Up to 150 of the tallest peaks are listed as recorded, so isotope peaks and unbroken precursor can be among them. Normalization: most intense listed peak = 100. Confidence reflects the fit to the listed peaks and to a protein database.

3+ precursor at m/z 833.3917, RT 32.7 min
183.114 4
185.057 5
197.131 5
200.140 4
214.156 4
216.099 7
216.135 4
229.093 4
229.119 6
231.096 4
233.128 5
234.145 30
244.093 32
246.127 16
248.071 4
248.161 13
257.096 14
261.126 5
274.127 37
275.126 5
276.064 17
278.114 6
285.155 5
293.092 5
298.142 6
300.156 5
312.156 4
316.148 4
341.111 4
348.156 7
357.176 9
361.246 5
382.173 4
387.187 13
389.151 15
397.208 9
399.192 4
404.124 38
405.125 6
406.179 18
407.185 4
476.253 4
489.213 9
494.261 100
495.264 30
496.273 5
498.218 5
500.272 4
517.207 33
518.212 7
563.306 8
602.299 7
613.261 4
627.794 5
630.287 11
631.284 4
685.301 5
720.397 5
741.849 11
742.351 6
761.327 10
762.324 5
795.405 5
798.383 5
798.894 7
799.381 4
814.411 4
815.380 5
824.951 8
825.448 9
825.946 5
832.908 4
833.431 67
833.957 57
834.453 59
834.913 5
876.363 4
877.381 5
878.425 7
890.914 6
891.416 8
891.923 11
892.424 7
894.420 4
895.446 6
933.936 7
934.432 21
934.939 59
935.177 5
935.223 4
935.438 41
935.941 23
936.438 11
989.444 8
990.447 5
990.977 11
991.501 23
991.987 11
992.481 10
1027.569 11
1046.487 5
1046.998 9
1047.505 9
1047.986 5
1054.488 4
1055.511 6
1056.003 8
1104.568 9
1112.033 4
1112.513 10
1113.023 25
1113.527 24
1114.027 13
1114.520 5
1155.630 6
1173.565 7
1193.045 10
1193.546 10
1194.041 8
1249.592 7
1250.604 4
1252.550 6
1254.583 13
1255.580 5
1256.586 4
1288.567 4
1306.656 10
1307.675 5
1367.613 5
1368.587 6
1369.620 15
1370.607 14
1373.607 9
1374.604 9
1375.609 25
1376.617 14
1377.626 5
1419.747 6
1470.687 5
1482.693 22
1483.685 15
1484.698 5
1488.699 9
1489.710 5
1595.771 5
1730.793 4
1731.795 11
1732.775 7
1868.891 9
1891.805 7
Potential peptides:
  IC[Carbamidomethyl]DQISDAILDSC[Carbamidomethyl]LREDPYSK (very high, 99%)
Formula: C104H168N28O39S2; Bond coverage: 14 of 20; Measured neutral mass: 2497.153 Da; Residues the ladder does not order: D7-A8, S12-L14, R15-D17, S20-K21
Matched peaks: 216.10 -> DQ-CO internal, 216.14 -> y2-H2O, 229.12 -> LD internal, 234.15 -> y2, 244.09 -> DQ internal, 246.13 -> a2, 248.07 -> SC[Carbamidomethyl] internal, 274.13 -> b2, 276.06 -> C[Carbamidomethyl]D internal, 298.14 -> ISD-H2O internal, 300.16 -> DAI internal, 316.15 -> ISD internal, 348.16 -> PYS internal, 357.18 -> DQI internal, 387.19 -> ISDA internal, 389.15 -> b3, 397.21 -> y3, 404.12 -> C[Carbamidomethyl]DQ internal, 405.13 -> C[Carbamidomethyl]DQ internal 13C, 476.25 -> y4-H2O, 489.21 -> a4, 494.26 -> y4, 495.26 -> y4 13C, 517.21 -> b4, 518.21 -> b4 13C, 602.30 -> a5, 613.26 -> b5-NH3, 627.79 -> y10(2+), 630.29 -> b5, 685.30 -> y11(2+), 741.85 -> y12(2+), 742.35 -> y19(3+), 798.38 -> y13(2+), 891.42 -> y15(2+), 891.92 -> y15(2+) 13C, 892.42 -> y15(2+) 13C2, 894.42 -> y7, 934.94 -> y16(2+), 935.44 -> y16(2+) 13C, 935.94 -> y16(2+) 13C2, 936.44 -> y16(2+) 13C3, 1046.49 -> y18-H2O(2+), 1047.00 -> y18-NH3(2+), 1047.51 -> y18-NH3(2+) 13C, 1055.51 -> y18(2+), 1056.00 -> y18(2+) 13C, 1112.51 -> b10-NH3, 1113.02 -> y19(2+), 1113.53 -> y19(2+) 13C, 1114.03 -> y19(2+) 13C2, 1114.52 -> y19(2+) 13C3, 1193.05 -> y20(2+), 1193.55 -> y20(2+) 13C, 1194.04 -> y20(2+) 13C2, 1254.58 -> y10, 1255.58 -> y10 13C, 1256.59 -> y10 13C2, 1369.62 -> y11, 1482.69 -> y12, 1483.69 -> y12 13C, 1484.70 -> y12 13C2, 1595.77 -> y13, 1868.89 -> y16
Probably co-isolated: GGIGNIQHTLISDITK/2 at m/z 833.96, with 248.16 -> y2, 285.16 -> b4, 361.25 -> y3, 563.31 -> y5, 1155.63 -> y10

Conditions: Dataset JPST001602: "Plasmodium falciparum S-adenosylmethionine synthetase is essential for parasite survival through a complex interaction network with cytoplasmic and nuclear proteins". Sample details: organism: Plasmodium falciparum; strain: NF54; extract: streptavidin pull-down of biotinylated proteins; method: nanoLC-MS/MS Orbitrap Exploris 480 DDA positive mode. Digest: trypsin. The method of fragmentation was HCD.